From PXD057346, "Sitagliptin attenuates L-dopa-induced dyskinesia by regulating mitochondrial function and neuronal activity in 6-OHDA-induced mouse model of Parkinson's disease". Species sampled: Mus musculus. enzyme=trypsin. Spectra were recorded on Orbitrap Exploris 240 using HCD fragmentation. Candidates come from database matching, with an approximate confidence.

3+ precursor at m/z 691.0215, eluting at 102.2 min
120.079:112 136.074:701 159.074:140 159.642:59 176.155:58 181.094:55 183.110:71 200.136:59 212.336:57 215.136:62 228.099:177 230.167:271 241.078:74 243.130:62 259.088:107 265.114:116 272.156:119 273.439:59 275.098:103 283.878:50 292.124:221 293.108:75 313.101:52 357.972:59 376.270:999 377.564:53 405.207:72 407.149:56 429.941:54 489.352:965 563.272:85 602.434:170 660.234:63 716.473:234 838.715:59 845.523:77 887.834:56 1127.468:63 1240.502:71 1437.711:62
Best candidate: SAIYQLEEEYENLLK[TMT6plex] (secure)
PTMs: a TMT 6/10/11-plex tag on K15 | Chemical formula: C91[13C]4H148N19[15N]O31 | Monoisotopic mass: 2070.0724 Da | Precursor error: -14.3 ppm | Explained intensity: 78% | Backbone bonds with an ion: 8 of 14 | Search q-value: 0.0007 | Organism: Mus musculus | Order not shown by the fragments: S1-A2, Y4-Q5, L6-Y10
Peak identities:
ion	m/z
Y immonium	136.074
b2	159.074
internal LE-CO	215.136
intact tag	230.167
internal EE-H2O	241.078
internal LE	243.130
internal EE	259.088
internal EY-CO	265.114
b3	272.156
internal EY-H2O	275.098
internal YQ	292.124
internal EY	293.108
y1	376.270
internal IYQ	405.207
internal YEN	407.149
y2	489.352
b5	563.272
y3	602.434
y4	716.473
y5	845.523